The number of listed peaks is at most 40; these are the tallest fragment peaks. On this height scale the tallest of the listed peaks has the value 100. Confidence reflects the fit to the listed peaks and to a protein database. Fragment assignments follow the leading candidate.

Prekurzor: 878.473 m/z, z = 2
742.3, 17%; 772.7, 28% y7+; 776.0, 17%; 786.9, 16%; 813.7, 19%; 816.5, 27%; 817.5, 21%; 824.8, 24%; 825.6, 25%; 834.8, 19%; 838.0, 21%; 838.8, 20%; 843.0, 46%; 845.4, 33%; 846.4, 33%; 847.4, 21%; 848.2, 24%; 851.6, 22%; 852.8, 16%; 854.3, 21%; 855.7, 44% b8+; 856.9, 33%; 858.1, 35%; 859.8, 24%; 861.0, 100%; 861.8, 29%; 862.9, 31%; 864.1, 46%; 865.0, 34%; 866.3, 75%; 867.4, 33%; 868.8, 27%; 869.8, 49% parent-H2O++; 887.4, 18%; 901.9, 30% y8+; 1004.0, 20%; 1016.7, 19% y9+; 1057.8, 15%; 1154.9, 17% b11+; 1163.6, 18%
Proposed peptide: AISQAIRDEVAQEVAR
Est. probability: 90%
Other possibilities: none found
Molecular formula: C73H126N24O26; Calculated monoisotopic mass: 1754.9275 Da; Bond coverage: 4 of 15; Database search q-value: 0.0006

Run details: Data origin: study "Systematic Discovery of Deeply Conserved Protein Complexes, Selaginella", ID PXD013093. Species: Selaginella moellendorffii. Conditions of this sample: run type: fraction series; material: green tissue; extract: native protein extract, size exclusion chromatography; fraction: SEC fraction 23. Proteins were subjected to digestion with trypsin. These spectra were measured on Orbitrap Fusion Lumos. MS2 resolution: low (0.5 m/z tolerance).